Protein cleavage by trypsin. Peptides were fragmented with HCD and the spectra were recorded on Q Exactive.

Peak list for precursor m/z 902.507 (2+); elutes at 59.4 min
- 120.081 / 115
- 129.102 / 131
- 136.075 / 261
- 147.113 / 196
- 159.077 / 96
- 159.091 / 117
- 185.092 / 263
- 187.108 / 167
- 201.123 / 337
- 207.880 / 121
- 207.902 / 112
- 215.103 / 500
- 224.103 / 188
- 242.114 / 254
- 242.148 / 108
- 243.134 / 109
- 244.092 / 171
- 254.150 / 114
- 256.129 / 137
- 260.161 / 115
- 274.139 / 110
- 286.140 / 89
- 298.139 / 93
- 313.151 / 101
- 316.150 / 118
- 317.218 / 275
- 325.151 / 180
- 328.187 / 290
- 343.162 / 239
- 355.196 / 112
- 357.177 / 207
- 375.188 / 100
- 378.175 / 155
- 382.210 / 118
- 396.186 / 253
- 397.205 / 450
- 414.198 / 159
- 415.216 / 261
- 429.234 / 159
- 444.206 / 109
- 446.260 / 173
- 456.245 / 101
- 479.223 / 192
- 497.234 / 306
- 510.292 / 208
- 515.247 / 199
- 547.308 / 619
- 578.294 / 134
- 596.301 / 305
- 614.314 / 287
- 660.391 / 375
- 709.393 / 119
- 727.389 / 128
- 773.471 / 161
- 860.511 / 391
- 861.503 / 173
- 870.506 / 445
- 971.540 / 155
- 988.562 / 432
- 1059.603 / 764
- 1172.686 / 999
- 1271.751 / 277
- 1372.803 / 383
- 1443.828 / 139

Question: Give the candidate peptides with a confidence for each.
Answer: GTTTATVLAQSIITEGLK (99%)

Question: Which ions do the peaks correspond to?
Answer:
y1 147.113
y3 317.218
y4 446.260
y5 547.308
y6 660.391
y7 773.471
y8 860.511
y9 988.562
y10 1059.603
y11 1172.686
y12 1271.751
y13 1372.803
y14 1443.828
b2 159.077
y1-H2O 129.102
y4-NH3 429.234
y9-NH3 971.540
b3-H2O 242.114
b4-H2O 343.162
b5-H2O 414.198
b6-H2O 515.247
b7-H2O 614.314
b8-H2O 727.389
int(TV) 201.123
int(TTA-H2O) 256.129
int(TTA) 274.139
int(TTTA) 375.188

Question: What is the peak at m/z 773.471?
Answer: At m/z 773.471: y7, corresponding to the last 7 residues (IITEGLK), charge 1+.

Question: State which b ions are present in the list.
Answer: b2.